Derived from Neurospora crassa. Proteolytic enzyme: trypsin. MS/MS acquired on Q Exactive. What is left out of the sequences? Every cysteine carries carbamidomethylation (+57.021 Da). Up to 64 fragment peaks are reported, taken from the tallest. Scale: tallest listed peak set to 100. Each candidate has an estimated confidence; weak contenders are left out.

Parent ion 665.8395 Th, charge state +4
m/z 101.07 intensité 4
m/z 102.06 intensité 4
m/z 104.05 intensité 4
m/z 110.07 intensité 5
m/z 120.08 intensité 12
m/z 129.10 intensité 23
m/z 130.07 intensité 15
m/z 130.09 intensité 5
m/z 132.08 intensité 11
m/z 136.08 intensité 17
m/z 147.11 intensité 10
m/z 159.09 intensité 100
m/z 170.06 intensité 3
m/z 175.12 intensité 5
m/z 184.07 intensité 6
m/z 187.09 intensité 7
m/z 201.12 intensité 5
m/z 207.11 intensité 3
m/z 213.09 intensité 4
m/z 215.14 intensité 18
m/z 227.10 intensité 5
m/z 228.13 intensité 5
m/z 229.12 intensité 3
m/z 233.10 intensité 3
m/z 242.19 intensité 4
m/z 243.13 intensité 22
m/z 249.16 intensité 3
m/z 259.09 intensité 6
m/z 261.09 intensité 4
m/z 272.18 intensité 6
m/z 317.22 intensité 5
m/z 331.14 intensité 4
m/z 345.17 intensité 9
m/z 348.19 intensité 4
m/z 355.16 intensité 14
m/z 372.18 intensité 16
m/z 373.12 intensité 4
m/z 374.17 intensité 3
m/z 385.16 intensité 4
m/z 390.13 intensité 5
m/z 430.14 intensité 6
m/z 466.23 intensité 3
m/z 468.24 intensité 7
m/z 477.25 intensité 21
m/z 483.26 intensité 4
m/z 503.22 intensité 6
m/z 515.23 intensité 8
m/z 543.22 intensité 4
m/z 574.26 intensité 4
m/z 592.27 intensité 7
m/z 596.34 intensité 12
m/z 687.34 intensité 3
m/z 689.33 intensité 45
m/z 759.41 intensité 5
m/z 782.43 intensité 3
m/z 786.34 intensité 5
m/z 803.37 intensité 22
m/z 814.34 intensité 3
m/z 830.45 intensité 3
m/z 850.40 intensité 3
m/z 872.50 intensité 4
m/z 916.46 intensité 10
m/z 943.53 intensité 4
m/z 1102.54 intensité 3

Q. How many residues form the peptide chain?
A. Number of residues: 22.

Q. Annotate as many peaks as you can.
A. y1 = 147.11 | y3 = 317.22 | y4 = 477.25 | y5 = 592.27 | y6 = 689.33 | y6++ = 345.17 | y7 = 803.37 | y8 = 916.46 | y9 = 1102.54 | b2 = 243.13 | b3 = 372.18 | b4 = 503.22 | b6 = 687.34 | b7 = 850.40 | y1-H2O = 129.10 | y1-NH3 = 130.09 | y2-H2O = 242.19 | y7-NH3 = 786.34 | a2 = 215.14 | internal PD = 213.09 | internal PE = 227.10 | internal IN = 228.13 | internal EM-CO = 233.10 | internal EE = 259.09 | internal EM = 261.09 | internal CGL = 331.14 | internal LAY = 348.19 | internal PEQ = 355.16 | internal PDC = 373.12 | internal EML = 374.17 | internal EEM = 390.13 | internal PDCG = 430.14 | internal PEQL = 468.24 | internal KPEQ = 483.26 | internal PDCGL = 543.22 | Imm-Q = 101.07 | Imm-E = 102.06 | Imm-M = 104.05 | Imm-Y = 136.08 | Imm-W = 159.09

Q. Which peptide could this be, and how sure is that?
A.
1. IEEMLAYLKPEQLWINPDCGLK (0.99)

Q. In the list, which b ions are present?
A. b2, b3, b4, b6 and b7.

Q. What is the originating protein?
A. 5-methyltetrahydropteroyltriglutamate--homocysteine S-methyltransferase (met-8, Q1K5P6), residues 719 to 740.